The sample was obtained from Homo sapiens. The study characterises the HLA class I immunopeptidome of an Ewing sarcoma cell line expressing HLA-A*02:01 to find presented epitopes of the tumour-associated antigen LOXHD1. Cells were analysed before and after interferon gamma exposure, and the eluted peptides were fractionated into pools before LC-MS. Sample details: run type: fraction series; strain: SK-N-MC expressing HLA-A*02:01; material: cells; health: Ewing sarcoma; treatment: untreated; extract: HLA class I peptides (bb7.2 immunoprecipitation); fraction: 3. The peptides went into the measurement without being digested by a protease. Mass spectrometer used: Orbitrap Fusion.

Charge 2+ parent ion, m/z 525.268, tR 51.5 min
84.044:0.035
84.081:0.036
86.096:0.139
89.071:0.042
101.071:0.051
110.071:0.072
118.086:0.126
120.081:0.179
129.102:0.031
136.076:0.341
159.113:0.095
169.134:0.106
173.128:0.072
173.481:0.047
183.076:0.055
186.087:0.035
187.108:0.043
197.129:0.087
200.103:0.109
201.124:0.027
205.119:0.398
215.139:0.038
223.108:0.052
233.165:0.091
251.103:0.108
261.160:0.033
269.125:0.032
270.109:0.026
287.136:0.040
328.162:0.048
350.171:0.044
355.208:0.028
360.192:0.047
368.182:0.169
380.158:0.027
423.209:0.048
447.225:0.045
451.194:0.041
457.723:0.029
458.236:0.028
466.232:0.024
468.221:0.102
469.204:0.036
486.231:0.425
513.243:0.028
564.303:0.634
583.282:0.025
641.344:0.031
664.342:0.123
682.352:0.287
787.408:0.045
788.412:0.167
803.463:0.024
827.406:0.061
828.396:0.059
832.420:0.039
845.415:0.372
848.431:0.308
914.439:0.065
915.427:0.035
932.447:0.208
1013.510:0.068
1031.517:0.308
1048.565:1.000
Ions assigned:
y1 +V: 118.09
y2 +S: 205.12
y3 +Y: 368.18
y5 +PV: 564.30
b2 +AQ: 200.10
b3 +Q: 328.16
b5 +GT: 486.23
b6 +P: 583.28
b7 +V: 682.35
b8 +Y: 845.42
b9 +S: 932.45
y2-H2O: 187.11
y3-H2O: 350.17
y8-H2O: 832.42
b2-NH3: 183.08
b5-H2O: 468.22
b5-NH3: 469.20
b7-H2O: 664.34
b8-H2O: 827.41
b8-NH3: 828.40
b9-H2O: 914.44
b9-NH3: 915.43
a5: 458.24
int. PV-CO: 169.13
int. QG: 186.09
int. PV: 197.13
int. YS-CO: 223.11
int. YS: 251.10
int. QGT-H2O: 269.13
int. QGT: 287.14
int. PVY: 360.19
int. PVYS: 447.23
Imm-Q-NH3: 84.04
Imm-Q: 101.07
Imm-Y: 136.08
Rank 1: AQQGTPVYSV (prob. 99%)
Mods: none
Backbone bonds with an ion: 7 of 9
Protein: Intraflagellar transport protein 80 homolog (IFT80, Q9P2H3)
Residues: 144-153
Taxon: Homo sapiens
Measured neutral mass: 1048.521 Da
Residues whose order the peaks leave open: A1-Q2, G4-T5